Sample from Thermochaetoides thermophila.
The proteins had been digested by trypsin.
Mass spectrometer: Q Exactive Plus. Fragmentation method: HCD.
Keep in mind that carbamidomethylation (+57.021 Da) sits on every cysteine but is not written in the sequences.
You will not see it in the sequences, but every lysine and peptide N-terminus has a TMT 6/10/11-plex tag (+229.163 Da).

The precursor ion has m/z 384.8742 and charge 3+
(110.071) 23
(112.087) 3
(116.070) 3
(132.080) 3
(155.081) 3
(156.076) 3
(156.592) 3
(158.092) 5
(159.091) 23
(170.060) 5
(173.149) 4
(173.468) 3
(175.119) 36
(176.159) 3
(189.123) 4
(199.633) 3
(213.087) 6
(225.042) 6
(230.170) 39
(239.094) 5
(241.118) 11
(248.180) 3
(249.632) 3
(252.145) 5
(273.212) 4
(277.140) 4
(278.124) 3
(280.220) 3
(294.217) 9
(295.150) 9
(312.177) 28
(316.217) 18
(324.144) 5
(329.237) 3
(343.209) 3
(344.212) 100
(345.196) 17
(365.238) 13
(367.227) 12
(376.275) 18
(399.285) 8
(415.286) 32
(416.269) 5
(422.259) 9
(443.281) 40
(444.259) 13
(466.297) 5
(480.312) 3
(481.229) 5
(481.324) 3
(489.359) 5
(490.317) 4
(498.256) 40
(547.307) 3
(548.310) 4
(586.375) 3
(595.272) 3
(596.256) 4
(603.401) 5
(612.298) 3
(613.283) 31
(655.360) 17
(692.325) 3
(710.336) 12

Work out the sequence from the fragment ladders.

A precursor at m/z 384.8742 with charge 3+ means a neutral mass of 1151.601 Da.

y ions: C-terminus first, starting mass water plus a proton (19.018):
y1 175.119: +156.101 = R
y2 312.177: +137.058 = H
y3 498.256: +186.079 = W
y4 613.283: +115.027 = tentatively D
y5 710.336: +97.053 = P
From the final y ion to the whole peptide (MH+): 442.27 = possibly G + R, or N + V, after taking off the terminal +229.16 (order not shown)

b series | from N-terminus | start H+ (1.007):
b1 344.212: +343.205 = N with the terminal +229.16
b2 443.281: +99.069 = V
b4 655.360: +212.079 = possibly D + P (order not shown)
Last b -> MH+ - H2O (whole peptide): 479.24 = a gap (residues unknown)

The steps fix NVP[115.027]WHR, where a mass stands for residues that they leave open.

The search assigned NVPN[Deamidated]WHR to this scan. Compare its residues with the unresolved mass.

N[Deamidated] accounts for the 115.027 gap (calc. 115.027).
Calculated mass 1151.604 Da; observed 1151.601 Da.

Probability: 99%
Peak identities: y1+ (175.12); y2+ (312.18); y2++ (156.59); y3+ (498.26); y3++ (249.63); y4+ (613.28); y5+ (710.34); b1+ (344.21); b2+ (443.28); b4+ (655.36); y1-NH3+ (158.09); y2-NH3+ (295.15); y3-NH3+ (481.23); y3-NH3++ (241.12); y4-H2O+ (595.27); y4-NH3+ (596.26); a1+ (316.22); a2+ (415.29); internal-PN[Deamidated] (213.09); internal-WH (324.14); imm(H) (110.07); imm(R-NH3) (112.09); imm(W) (159.09); intact tag (230.17)